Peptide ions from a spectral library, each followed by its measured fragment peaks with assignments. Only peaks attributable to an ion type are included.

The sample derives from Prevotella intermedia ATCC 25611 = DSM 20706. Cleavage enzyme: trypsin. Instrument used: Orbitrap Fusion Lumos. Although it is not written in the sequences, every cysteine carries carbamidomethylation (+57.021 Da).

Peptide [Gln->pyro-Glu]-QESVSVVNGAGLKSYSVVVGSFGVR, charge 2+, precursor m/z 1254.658
159.113 104 internal SV-CO
175.119 246 y1
187.108 104 internal SV
300.130 84 internal NGAG
328.115 117 b3
331.210 121 y3
399.188 484 a4
409.172 460 b4-H2O
427.183 988 b4
496.204 999 b5-H2O
514.215 766 b5
585.289 109 a6
595.273 829 b6-H2O
613.283 205 b6
622.332 727 y6
692.885 98 y13++
712.354 237 b7
721.400 510 y7
820.470 453 y8
841.964 81 y17++
883.417 329 b9
890.474 91 y18-NH3++
898.986 332 y18++
919.537 151 y9
948.523 243 y19++
949.021 412 y19++ isotope
1006.570 589 y10
1041.570 154 y21++
1042.073 234 y21++ isotope
1134.627 88 y23++
1169.632 476 y11
1245.654 173 precursor-H2O++
1246.150 529 precursor-NH3++
1339.678 88 b14
1384.760 778 y13
1497.846 185 y14
1498.851 200 y14 isotope
1554.865 751 y15
1625.900 259 y16
1682.924 688 y17
1779.939 235 y18-NH3
1796.968 786 y18
1896.029 307 y19
1897.029 432 y19 isotope
Assignment confidence: secure

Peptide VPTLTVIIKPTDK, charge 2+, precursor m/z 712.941
129.102 186 y1-H2O
147.112 217 y1
169.133 114 a2
197.128 162 b2
280.166 61 b3-H2O
294.181 999 internal PTL-H2O
298.176 127 b3
312.192 95 internal PTL
314.208 46 internal LTV
383.265 63 a4
411.260 62 b4
413.240 52 internal PTLT
427.292 50 internal LTVI
442.229 65 y4-H2O
460.241 433 y4
494.297 551 b5-H2O
512.307 138 b5
564.360 63 y10++
588.335 154 y5
593.361 61 b6-H2O
625.392 62 internal PTLTVI
663.406 463 y12++
701.421 150 y6
703.935 59 precursor-H2O++
704.436 80 precursor-H2O++ isotope
814.502 285 y7
913.572 215 y8
1014.620 303 y9
1127.705 130 y10
1228.750 146 y11
Assignment confidence: secure

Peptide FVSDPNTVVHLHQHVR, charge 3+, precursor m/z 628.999
110.071 29 immonium H
120.081 671 immonium F
175.119 100 y1
212.103 48 internal PN
219.149 926 a2
247.144 205 b2
251.150 25 internal HL
295.140 29 internal PNT-H2O
313.151 75 internal PNT
334.177 40 b3
411.246 53 y3
412.220 60 internal PNTV
449.202 26 b4
463.757 56 y7++
511.286 41 internal PNTVV
513.290 59 y8++
539.305 68 y4
562.825 38 y9++
613.349 73 y10++
648.348 45 internal PNTVVH
661.863 32 y11-NH3++
670.371 64 y11++
676.363 210 y5
709.891 88 y12-H2O++
710.387 146 y12-NH3++
718.897 999 y12++
776.408 83 y13++
789.447 163 y6
810.923 24 y14-H2O++
811.417 51 y14-NH3++
819.926 568 y14++
869.459 50 y15++
926.505 371 y7
1025.574 282 y8
1124.643 87 y9
1225.686 49 y10
1339.732 30 y11
Assignment confidence: secure